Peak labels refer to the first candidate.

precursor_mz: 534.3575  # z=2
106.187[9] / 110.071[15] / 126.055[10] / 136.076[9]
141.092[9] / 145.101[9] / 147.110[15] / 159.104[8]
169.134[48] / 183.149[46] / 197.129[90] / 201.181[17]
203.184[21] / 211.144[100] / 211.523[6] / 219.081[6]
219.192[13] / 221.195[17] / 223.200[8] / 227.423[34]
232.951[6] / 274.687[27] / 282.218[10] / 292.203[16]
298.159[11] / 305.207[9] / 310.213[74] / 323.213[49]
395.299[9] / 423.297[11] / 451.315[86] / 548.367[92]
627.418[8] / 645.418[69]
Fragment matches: int(PV-CO) (169.134), a2 (183.149), int(PV) (197.129), b2 (211.144), a3 (282.218), b3-H2O (292.203), b3 (310.213), a4 (395.299), b4 (423.297), y1 (451.315), y2 (548.367), y3 (645.418)
Proposed sequence: LPVLPPK(itraq8)
Certainty: 95%
Mods: an iTRAQ 8-plex tag on K7
Molecular formula: C45[13C]7H90N11[15N]O11
Matched intensity: 67%
Backbone bonds with an ion: 5 of 6
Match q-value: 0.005

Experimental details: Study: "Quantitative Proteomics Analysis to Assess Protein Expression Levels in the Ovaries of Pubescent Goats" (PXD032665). The biological material was derived from Capra hircus. The protease here was trypsin. Data were collected on Q Exactive HF.